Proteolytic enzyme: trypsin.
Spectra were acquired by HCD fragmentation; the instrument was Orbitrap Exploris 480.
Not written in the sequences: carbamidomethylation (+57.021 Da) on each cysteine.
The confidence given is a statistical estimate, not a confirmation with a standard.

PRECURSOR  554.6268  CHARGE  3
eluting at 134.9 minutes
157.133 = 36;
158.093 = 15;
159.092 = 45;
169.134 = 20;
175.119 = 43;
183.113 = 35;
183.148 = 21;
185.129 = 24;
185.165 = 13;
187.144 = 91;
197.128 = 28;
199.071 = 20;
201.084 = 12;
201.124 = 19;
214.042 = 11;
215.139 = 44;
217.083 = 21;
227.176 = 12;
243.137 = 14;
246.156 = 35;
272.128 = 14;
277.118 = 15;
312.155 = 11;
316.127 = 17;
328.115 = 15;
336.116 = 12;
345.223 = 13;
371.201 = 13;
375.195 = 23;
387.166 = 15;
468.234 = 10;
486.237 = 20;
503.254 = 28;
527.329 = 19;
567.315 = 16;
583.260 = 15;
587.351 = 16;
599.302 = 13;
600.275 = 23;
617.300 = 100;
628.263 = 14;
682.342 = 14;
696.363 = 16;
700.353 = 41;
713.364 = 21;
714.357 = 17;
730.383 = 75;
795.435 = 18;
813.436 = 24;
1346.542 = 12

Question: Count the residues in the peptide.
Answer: The peptide is 14 residues long.

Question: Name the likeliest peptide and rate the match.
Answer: LAWEFATILNQEAR [very high, 99%]

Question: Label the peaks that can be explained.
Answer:
| m/z | ion |
|---|---|
| 157.133 | a2 |
| 158.093 | y1-NH3 |
| 159.092 | imm(W) |
| 175.119 | y1 |
| 185.129 | b2 |
| 187.144 | int(TI-CO) |
| 197.128 | int(TI-H2O) |
| 215.139 | int(TI) |
| 227.176 | int(IL) |
| 246.156 | y2 |
| 277.118 | int(EF) |
| 316.127 | int(WE) |
| 371.201 | b3 |
| 375.195 | y3 |
| 387.166 | int(AWE) |
| 486.237 | y4-NH3 |
| 503.254 | y4 |
| 600.275 | y5-NH3 |
| 617.300 | y5 |
| 700.353 | b6-H2O |
| 713.364 | y6-NH3 |
| 730.383 | y6 |

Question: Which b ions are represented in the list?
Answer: b2 and b3.

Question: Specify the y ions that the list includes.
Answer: y1, y2, y3, y4, y5 and y6.